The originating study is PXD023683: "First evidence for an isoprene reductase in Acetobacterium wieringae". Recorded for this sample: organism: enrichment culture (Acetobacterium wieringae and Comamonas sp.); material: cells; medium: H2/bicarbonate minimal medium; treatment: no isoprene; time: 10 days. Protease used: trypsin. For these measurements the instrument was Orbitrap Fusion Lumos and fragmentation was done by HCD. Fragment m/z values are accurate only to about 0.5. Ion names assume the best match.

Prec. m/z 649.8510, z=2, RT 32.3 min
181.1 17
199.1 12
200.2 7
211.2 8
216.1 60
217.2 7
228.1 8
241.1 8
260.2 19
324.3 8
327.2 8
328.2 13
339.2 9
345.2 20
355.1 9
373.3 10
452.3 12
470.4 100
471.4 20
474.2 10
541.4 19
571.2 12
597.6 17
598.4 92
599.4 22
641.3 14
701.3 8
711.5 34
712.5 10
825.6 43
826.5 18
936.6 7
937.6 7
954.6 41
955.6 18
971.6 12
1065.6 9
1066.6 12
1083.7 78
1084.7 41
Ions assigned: 199.1 b2-NH3, 216.1 b2, 260.2 y2, 327.2 b3-H2O, 328.2 b3-NH3, 345.2 b3, 373.3 y3, 452.3 y4-H2O, 470.4 y4, 471.4 y4 M+1, 474.2 b4, 541.4 y5, 571.2 b5-NH3, 597.6 y11-H2O 2+, 598.4 y6, 599.4 y6 M+1, 701.3 b6, 711.5 y7, 712.5 y7 M+1, 825.6 y8, 826.5 y8 M+1, 936.6 y9-H2O, 937.6 y9-NH3, 954.6 y9, 955.6 y9 M+1, 1065.6 y10-H2O, 1066.6 y10-NH3, 1083.7 y10, 1084.7 y10 M+1
Candidate peptides: {"SQEENLGAPLLK": 0.99}
Molecular formula: C56H95N15O20 | Monoisotopic mass: 1297.6878 Da | Bond coverage: 9 of 11 | Precursor neutral mass: 1297.687 Da